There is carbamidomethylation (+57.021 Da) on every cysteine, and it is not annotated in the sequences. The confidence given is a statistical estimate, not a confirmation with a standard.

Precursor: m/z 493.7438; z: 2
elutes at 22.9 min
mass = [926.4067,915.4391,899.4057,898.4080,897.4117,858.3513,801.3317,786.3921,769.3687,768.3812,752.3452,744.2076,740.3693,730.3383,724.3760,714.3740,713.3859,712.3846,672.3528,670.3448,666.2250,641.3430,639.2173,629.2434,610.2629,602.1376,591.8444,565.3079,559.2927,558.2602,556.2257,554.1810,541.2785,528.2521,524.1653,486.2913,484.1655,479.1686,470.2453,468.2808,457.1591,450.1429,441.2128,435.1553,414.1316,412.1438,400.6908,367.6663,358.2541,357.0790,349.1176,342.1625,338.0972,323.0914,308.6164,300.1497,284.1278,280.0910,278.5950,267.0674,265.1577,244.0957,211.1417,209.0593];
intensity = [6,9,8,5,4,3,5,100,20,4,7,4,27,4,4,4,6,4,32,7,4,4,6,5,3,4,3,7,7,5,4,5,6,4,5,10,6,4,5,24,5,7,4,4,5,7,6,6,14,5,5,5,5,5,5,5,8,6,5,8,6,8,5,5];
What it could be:
* AENGEEPIK (prob. 99%)
Modified residues: none | Elemental formula: C41H67N11O17 | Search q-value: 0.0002 | Protein: Septum site-determining protein MinD (minD, P0AEZ5) | Residues: 167-175 | Species: Escherichia coli | Neutral mass: 985.473 Da | Stretches of unproven order: G4-E5, E6-K9
Interpreted peaks: y7 786.39, y6 672.35, y4-H2O 468.28, y7-NH3 769.37, y4 486.29, y8 915.44, b5-NH3 484.17, y8-NH3 898.41, y7-H2O 768.38

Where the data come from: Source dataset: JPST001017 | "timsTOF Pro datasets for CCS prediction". Sample origin: Escherichia coli. Tryptic digest of E. coli proteins, SCX StageTip fractionation, LC-MS/MS on timsTOF Pro with trapped ion mobility. The sample: run type: fraction series; extract: tryptic digest, SCX StageTip fractionation; fraction: SCX fraction 2. The protein sample was treated with trypsin for digestion. Instrument | timsTOF Pro.